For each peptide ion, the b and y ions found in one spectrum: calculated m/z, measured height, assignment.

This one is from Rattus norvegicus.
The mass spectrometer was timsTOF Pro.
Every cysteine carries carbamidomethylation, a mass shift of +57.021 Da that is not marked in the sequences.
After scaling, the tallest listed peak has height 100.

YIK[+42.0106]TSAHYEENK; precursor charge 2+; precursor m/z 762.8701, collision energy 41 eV
261.156,32 = y2;277.155,29 = b2;390.198,39 = y3;447.260,100 = b3;519.241,31 = y4
548.308,61 = b4;635.340,30 = b5;682.304,53 = y5;706.377,32 = b6;819.363,43 = y6
843.436,41 = b7;890.400,56 = y7;977.432,64 = y8;1006.499,43 = b8;1078.480,64 = y9
1135.542,13 = b9;1248.585,34 = y10;1264.584,12 = b10;1361.670,5 = y11

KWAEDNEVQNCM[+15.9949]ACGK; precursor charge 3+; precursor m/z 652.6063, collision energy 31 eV
364.165,71 = y3;437.190,63 = b7 2+;492.688,100 = y8 2+;515.261,51 = b4;582.237,74 = y5
607.775,71 = b10 2+;630.288,24 = b5;742.268,51 = y6;744.331,19 = b6;856.311,34 = y7
873.374,43 = b7;972.442,54 = b8;984.370,49 = y8;1083.438,23 = y9;1100.501,38 = b9

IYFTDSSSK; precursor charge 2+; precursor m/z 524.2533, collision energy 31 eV
234.145,14 = y2;277.155,15 = b2;321.177,6 = y3;408.209,18 = y4;523.236,20 = y5
525.271,9 = b4;624.284,40 = y6;771.352,100 = y7;934.415,21 = y8

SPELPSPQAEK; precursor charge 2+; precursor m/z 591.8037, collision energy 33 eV
314.135,35 = b3;427.219,32 = b4;524.271,63 = b5;572.304,50 = y5;611.304,40 = b6
659.336,30 = y6;756.389,100 = y7;836.415,38 = b8;869.473,50 = y8;998.515,35 = y9
1036.495,11 = b10

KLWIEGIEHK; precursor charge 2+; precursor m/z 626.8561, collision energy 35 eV
242.186,70 = b2;284.172,45 = y2;428.266,90 = b3;541.350,29 = b4;583.320,56 = y5
670.392,71 = b5;712.362,100 = y6;825.446,15 = y7;840.498,44 = b7;969.540,60 = b8
1011.526,72 = y8;1106.599,84 = b9;1124.610,24 = y9

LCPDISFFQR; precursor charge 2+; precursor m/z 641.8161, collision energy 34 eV
274.122,40 = b2;450.246,60 = y3;597.314,44 = y4;684.346,24 = y5;797.430,41 = y6
912.457,34 = y7;1009.510,100 = y8

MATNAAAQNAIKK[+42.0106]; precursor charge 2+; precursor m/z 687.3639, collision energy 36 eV
203.085,39 = b2;317.218,19 = y2;418.175,50 = b4;430.302,65 = y3;489.213,13 = b5
501.340,100 = y4;560.250,48 = b6;615.382,46 = y5;631.287,73 = b7;743.441,67 = y6
759.345,38 = b8;814.478,51 = y7;885.515,67 = y8;956.552,57 = y9;1057.510,70 = b11
1070.595,35 = y10;1171.643,43 = y11;1242.680,9 = y12